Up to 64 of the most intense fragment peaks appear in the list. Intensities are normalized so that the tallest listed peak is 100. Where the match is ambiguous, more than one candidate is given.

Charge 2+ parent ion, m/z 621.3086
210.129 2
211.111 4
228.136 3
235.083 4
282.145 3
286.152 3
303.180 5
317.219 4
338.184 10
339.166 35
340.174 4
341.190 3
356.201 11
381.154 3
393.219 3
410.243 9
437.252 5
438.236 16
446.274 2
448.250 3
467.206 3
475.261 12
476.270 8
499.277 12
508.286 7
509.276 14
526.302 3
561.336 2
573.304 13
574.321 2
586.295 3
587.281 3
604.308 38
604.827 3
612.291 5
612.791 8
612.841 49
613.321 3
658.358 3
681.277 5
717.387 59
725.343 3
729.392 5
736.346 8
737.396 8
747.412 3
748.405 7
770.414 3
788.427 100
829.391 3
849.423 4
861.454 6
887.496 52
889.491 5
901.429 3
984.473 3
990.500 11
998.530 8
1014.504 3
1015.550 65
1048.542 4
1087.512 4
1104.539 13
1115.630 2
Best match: HNENWLSVSR
Certainty: high
Elemental formula: C53H80N18O17
Theoretical neutral mass: 1240.5949 Da
Error: +6.2 ppm
Cleavages seen: 6 of 9
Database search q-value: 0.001
Source protein: Rho GTPase-activating protein 35 (ARHGAP35, Q9NRY4)
Neutral mass: 1240.603 Da
Peaks accounted for: 235.083 is b2-NH3; 381.154 is b3; 448.250 is y4; 561.336 is y5; 612.291 is precursor-H2O++; 612.791 is precursor-NH3++; 681.277 is b5; 729.392 is y6-H2O; 747.412 is y6; 861.454 is y7; 990.500 is y8; 1087.512 is y9-NH3; 1104.539 is y9

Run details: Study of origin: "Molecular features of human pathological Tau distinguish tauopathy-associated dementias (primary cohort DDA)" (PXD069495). Sampled organism(s): Homo sapiens. Conditions of this sample: material: cerebral cortex; clinical group: chronic traumatic encephalopathy; extract: sarkosyl-insoluble fraction. Proteins were digested with trypsin. What were the spectra measured on? timsTOF Pro.